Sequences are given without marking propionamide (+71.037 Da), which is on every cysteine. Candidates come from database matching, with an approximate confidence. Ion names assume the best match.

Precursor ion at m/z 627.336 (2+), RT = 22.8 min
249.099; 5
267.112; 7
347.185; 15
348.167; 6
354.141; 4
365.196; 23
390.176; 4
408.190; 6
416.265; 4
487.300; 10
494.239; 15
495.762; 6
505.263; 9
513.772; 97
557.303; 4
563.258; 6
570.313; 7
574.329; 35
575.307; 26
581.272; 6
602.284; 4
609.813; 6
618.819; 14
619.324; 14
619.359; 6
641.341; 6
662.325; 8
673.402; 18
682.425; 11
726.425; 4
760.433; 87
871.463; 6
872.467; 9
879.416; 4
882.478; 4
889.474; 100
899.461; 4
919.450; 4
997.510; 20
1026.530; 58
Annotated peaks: y(3) +QIR 416.265 | y(4) +A 487.300 | y(5) +S 574.329 | y(6) +V 673.402 | y(7) +S 760.433 | y(8) +E 889.474 | y(9) +H 1026.530 | y(9)^2+ 513.772 | y(10)^2+ +I 570.313 | b(3) +NIH 365.196 | b(4) +E 494.239 | b(5) +S 581.272 | y(5)-NH3 557.303 | y(8)-H2O 871.463 | y(9)-NH3^2+ 505.263 | b(3)-H2O 347.185 | b(3)-NH3 348.167 | b(5)-H2O 563.258 | b(6)-H2O 662.325 | p-NH3^2+ 618.819 | int(HE-H2O) 249.099 | int(HE) 267.112 | int(HES) 354.141 | p-NH3^2+ isotope 619.324
Likeliest peptide: NIHESVSAQIR (prob. 99%)
Mods: none
Elemental formula: C52H88N18O18
Share of listed intensity explained: 82%
Bond coverage: 8 of 10
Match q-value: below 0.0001
Source protein: Calcium/calmodulin-dependent protein kinase type 1D (CAMK1D, Q8IU85)
Location: 288-298
Measured neutral mass: 1252.657 Da

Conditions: The sample is from Homo sapiens. Sample conditions: material: cerebral cortex; clinical group: Alzheimer disease; extract: sarkosyl-insoluble fraction. Protease: trypsin. The experiment used timsTOF Pro as its mass spectrometer.